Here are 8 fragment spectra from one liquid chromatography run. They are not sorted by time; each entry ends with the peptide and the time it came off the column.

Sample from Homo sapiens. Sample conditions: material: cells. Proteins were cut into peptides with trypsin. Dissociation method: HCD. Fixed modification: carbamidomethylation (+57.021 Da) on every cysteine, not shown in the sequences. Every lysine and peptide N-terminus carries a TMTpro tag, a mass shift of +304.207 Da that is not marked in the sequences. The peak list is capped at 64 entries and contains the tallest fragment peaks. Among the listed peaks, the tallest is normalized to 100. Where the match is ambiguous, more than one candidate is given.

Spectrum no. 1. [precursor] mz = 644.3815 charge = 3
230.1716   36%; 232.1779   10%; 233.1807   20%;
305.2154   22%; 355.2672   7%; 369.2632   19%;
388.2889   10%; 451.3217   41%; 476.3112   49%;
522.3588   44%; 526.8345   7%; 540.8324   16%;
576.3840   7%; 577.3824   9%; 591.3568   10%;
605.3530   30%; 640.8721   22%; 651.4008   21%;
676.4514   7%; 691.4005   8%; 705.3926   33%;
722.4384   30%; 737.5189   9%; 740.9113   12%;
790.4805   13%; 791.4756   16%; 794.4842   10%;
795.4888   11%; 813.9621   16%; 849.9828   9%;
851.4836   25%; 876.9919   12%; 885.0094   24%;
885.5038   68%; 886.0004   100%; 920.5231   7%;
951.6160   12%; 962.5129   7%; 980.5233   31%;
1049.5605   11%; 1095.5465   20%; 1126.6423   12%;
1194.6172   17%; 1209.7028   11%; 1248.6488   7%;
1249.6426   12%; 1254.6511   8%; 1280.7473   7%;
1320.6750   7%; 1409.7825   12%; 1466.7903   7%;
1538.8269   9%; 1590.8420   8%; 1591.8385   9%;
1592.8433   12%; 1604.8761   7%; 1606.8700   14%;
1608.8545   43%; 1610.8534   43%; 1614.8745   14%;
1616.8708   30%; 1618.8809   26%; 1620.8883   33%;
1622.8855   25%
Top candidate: KVDEEAEAK (0.99)
Annotated peaks: 305.2154 (tag ion) | 369.2632 (b1^2) | 451.3217 (y1) | 476.3112 (b3^2) | 522.3588 (y2) | 540.8324 (b4^2) | 605.3530 (b5^2) | 640.8721 (b6^2) | 651.4008 (y3) | 705.3926 (b7^2) | 722.4384 (y4) | 737.5189 (b1) | 740.9113 (b8^2) | 851.4836 (y5) | 951.6160 (b3) | 962.5129 (y6-H2O) | 980.5233 (y6) | 1095.5465 (y7) | 1194.6172 (y8) | 1209.7028 (b5) | 1280.7473 (b6) | 1409.7825 (b7)
RT: 20.7 min

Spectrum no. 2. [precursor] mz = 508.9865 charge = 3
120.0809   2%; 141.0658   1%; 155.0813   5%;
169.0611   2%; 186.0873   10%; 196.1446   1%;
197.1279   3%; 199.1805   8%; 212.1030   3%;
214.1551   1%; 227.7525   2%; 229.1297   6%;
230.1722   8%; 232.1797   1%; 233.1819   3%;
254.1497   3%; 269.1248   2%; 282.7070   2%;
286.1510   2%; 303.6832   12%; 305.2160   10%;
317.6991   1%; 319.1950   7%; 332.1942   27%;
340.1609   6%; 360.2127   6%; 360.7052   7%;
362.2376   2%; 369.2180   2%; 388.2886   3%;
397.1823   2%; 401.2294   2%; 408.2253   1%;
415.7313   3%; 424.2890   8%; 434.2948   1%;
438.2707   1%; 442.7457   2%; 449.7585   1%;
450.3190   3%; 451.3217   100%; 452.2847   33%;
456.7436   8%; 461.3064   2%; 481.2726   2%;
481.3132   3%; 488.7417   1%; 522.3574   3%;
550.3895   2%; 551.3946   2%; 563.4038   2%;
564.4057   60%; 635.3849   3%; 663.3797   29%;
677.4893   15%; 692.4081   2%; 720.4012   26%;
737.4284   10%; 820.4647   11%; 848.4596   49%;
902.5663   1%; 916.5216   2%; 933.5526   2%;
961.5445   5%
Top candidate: FGPGGQLIK (0.99)
Annotated peaks: 120.0809 (imm(F)) | 155.0813 (internal GP) | 186.0873 (internal GQ) | 212.1030 (internal GPG) | 269.1248 (internal GPGG) | 282.7070 (y2^2) | 305.2160 (tag ion) | 340.1609 (internal PGGQ) | 424.2890 (a1) | 434.2948 (y1-NH3) | 451.3217 (y1) | 452.2847 (b1) | 481.3132 (a2) | 564.4057 (y2) | 635.3849 (a4) | 663.3797 (b4) | 677.4893 (y3) | 692.4081 (a5) | 720.4012 (b5) | 820.4647 (a6) | 848.4596 (b6) | 902.5663 (y6-NH3) | 933.5526 (a7) | 961.5445 (b7)
RT: 55.6 min

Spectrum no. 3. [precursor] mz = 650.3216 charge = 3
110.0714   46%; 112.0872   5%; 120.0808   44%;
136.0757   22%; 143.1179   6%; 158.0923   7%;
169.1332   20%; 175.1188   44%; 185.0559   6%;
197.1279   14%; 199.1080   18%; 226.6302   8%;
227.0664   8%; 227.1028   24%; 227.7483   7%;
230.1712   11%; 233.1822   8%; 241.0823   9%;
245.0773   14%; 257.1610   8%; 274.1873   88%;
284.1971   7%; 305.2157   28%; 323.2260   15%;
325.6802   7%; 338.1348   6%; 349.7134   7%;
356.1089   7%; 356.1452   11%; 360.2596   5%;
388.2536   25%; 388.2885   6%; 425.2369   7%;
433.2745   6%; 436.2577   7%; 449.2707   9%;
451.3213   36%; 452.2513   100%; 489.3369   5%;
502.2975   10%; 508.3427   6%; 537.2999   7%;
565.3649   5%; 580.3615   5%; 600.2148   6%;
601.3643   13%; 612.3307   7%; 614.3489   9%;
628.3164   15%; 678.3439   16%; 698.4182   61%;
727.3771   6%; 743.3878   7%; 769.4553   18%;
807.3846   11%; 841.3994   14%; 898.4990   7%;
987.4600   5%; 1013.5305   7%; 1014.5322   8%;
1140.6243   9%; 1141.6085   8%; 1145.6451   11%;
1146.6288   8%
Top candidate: M[Oxidation]PEEEDEAPVLDVR (0.99)
Annotated peaks: 112.0872 (imm(R-NH3)) | 158.0923 (y1-NH3) | 169.1332 (internal PV-CO) | 175.1188 (y1) | 197.1279 (internal PV) | 199.1080 (internal PE-CO) | 227.0664 (internal ED-H2O) | 227.1028 (internal PE) | 245.0773 (internal ED) | 257.1610 (y2-NH3) | 274.1873 (y2) | 305.2157 (tag ion) | 338.1348 (internal PEE-H2O) | 349.7134 (y6^2) | 356.1452 (internal PEE) | 425.2369 (internal PVLD) | 452.2513 (b1) | 502.2975 (y4) | 600.2148 (internal PEEED) | 601.3643 (y5) | 614.3489 (b3-CH4SO) | 678.3439 (b3) | 698.4182 (y6) | 743.3878 (b4-CH4SO) | 769.4553 (y7) | 807.3846 (b4) | 898.4990 (y8) | 987.4600 (b6-CH4SO) | 1013.5305 (y9) | 1014.5322 (y9 M+1)
RT: 41.7 min

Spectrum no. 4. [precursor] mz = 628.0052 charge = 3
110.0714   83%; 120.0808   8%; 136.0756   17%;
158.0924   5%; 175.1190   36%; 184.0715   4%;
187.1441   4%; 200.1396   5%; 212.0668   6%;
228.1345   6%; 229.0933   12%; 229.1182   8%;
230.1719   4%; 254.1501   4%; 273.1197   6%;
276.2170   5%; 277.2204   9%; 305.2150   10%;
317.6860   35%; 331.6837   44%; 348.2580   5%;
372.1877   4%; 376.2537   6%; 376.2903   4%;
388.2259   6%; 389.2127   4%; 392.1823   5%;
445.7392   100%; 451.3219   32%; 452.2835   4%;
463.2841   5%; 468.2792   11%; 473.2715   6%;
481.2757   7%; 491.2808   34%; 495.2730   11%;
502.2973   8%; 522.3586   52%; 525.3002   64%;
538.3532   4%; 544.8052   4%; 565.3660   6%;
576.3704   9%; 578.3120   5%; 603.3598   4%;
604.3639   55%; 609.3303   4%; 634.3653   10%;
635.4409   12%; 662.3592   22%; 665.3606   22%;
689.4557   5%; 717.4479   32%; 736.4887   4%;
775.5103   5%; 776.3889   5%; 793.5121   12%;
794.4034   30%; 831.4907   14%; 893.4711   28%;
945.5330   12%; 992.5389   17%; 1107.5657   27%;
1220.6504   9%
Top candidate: YGHLDVVEYLVDR (0.99)
Annotated peaks: 110.0714 (imm(H)) | 136.0756 (imm(Y)) | 158.0924 (y1-NH3) | 175.1190 (y1) | 229.1182 (internal LD) | 273.1197 (y2-NH3) | 305.2150 (tag ion) | 331.6837 (b3^2) | 372.1877 (y3-NH3) | 388.2259 (b4^2) | 389.2127 (y3) | 392.1823 (internal VEY) | 445.7392 (b5^2) | 468.2792 (b1) | 495.2730 (b6^2) | 502.2973 (y4) | 525.3002 (b2) | 544.8052 (b7^2) | 609.3303 (b8^2) | 634.3653 (a3) | 662.3592 (b3) | 665.3606 (y5) | 776.3889 (y6-H2O) | 794.4034 (y6) | 893.4711 (y7) | 992.5389 (y8) | 1107.5657 (y9) | 1220.6504 (y10)
RT: 73.4 min

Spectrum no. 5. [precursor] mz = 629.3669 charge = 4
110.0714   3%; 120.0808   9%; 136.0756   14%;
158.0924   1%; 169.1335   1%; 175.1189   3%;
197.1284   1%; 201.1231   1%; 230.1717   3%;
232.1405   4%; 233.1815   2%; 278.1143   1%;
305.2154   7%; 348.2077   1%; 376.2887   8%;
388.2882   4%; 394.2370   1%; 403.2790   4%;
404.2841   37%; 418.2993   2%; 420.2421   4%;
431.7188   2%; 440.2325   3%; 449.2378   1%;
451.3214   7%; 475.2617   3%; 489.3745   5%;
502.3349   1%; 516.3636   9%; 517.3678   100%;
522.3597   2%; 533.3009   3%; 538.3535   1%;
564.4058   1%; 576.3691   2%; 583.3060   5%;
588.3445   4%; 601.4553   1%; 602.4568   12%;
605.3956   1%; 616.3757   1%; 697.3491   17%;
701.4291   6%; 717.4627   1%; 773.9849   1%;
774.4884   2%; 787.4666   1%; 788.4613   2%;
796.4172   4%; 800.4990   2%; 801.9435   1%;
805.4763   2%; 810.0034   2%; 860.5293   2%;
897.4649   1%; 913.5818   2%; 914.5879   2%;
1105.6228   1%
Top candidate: DYNVTANSKLVIITAGAR (0.99)
Annotated peaks: 136.0756 (imm(Y)) | 158.0924 (y1-NH3) | 175.1189 (y1) | 305.2154 (tag ion) | 420.2421 (b1) | 475.2617 (y5) | 583.3060 (b2) | 588.3445 (y6) | 697.3491 (b3) | 701.4291 (y7) | 773.9849 (y12^2) | 774.4884 (y12^2 M+1) | 796.4172 (b4) | 800.4990 (y8) | 897.4649 (b5) | 913.5818 (y9)
RT: 64.3 min

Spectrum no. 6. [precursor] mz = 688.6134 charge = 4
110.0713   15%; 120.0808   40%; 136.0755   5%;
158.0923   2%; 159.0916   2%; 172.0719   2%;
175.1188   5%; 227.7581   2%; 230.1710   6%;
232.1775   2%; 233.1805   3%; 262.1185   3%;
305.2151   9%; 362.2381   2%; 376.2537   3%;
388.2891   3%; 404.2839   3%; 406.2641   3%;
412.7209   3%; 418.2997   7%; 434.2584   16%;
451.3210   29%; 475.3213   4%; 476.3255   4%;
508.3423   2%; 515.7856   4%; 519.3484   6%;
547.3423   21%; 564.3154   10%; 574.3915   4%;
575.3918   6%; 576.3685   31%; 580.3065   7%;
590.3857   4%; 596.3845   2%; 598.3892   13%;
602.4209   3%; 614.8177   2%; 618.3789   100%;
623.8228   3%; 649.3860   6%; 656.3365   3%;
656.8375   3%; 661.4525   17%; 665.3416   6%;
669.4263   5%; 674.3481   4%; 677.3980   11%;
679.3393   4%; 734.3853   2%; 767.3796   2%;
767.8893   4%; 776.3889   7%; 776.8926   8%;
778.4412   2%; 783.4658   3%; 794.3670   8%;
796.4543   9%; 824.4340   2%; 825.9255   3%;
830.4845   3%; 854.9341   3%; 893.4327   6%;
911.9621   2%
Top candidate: VGTSFPHESTFGVGNFNAFK (0.99)
Annotated peaks: 110.0713 (imm(H)) | 120.0808 (imm(F)) | 305.2151 (tag ion) | 404.2839 (b1) | 451.3210 (y1) | 515.7856 (b7^2) | 580.3065 (b8^2) | 598.3892 (y2) | 614.8177 (b9-H2O^2) | 623.8228 (b9^2) | 649.3860 (b4) | 665.3416 (b10-H2O^2) | 669.4263 (y3) | 674.3481 (b10^2) | 767.3796 (b12-H2O^2) | 776.3889 (b12^2) | 776.8926 (b12^2 M+1) | 778.4412 (b5-H2O) | 783.4658 (y4) | 796.4543 (b5) | 825.9255 (b13^2)
RT: 79.3 min

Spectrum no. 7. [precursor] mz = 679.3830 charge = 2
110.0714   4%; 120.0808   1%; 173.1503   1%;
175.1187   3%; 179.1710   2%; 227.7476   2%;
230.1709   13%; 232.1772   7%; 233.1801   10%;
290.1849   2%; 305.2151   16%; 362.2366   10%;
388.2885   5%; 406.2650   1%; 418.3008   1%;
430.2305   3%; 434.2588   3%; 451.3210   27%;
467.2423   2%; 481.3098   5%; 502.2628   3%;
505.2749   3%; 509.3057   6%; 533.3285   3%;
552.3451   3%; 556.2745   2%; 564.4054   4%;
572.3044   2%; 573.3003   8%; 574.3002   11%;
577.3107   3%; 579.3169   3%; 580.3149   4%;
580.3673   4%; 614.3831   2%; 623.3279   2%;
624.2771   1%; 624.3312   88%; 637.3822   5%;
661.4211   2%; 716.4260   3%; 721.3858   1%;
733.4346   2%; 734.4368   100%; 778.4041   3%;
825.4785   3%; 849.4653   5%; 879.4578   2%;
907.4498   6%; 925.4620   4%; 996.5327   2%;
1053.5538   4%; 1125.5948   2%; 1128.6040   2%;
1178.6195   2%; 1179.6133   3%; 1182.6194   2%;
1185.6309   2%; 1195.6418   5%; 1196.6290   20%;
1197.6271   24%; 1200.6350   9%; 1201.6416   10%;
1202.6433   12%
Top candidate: GFDPGEK (0.99)
Annotated peaks: 120.0808 (imm(F)) | 305.2151 (tag ion) | 362.2366 (b1) | 451.3210 (y1) | 481.3098 (a2) | 509.3057 (b2) | 580.3673 (y2) | 624.3312 (b3) | 637.3822 (y3) | 716.4260 (y4-H2O) | 721.3858 (b4) | 734.4368 (y4) | 778.4041 (b5) | 849.4653 (y5) | 879.4578 (a6) | 907.4498 (b6) | 996.5327 (y6)
RT: 28.0 min

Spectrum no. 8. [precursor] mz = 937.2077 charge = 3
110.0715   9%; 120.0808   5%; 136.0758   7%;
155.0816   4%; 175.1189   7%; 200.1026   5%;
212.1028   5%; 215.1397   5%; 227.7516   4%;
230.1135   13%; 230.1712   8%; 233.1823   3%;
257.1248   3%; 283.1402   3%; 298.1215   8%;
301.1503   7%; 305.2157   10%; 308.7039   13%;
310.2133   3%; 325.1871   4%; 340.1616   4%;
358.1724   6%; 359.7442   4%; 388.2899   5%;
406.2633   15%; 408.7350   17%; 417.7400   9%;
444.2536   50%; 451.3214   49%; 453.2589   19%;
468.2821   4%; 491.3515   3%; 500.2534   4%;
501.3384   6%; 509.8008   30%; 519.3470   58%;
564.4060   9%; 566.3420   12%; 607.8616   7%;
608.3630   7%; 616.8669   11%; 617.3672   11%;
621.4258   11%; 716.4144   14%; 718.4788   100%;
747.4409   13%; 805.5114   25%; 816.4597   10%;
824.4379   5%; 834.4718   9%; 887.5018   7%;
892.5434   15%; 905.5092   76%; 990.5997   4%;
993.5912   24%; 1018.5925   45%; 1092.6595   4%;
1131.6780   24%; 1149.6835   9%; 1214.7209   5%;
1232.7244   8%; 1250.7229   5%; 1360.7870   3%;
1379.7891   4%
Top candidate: TIPMSAIITQAGATGVTSSPGIK (0.99)
Annotated peaks: 155.0816 (internal PG) | 200.1026 (internal QA) | 212.1028 (internal TQ-H2O) | 215.1397 (internal IT) | 230.1135 (internal TQ) | 257.1248 (internal QAG) | 283.1402 (internal TQA-H2O) | 301.1503 (internal TQA) | 305.2157 (tag ion) | 358.1724 (internal TQAG) | 359.7442 (y4^2) | 406.2633 (b1) | 451.3214 (y1) | 491.3515 (a2) | 500.2534 (internal PMSAI) | 501.3384 (b2-H2O) | 519.3470 (b2) | 564.4060 (y2) | 566.3420 (y9-H2O^2) | 616.8669 (y10-H2O^2) | 617.3672 (y10-H2O^2 M+1) | 621.4258 (y3) | 716.4144 (y13-H2O^2) | 718.4788 (y4) | 747.4409 (b4) | 805.5114 (y5) | 816.4597 (b5-H2O) | 834.4718 (b5) | 887.5018 (b6-H2O) | 892.5434 (y6) | 905.5092 (b6) | 990.5997 (a7) | 993.5912 (y7) | 1018.5925 (b7) | 1092.6595 (y8) | 1131.6780 (b8) | 1149.6835 (y9) | 1214.7209 (b9-H2O) | 1232.7244 (b9) | 1250.7229 (y10) | 1360.7870 (b10)
RT: 76.9 min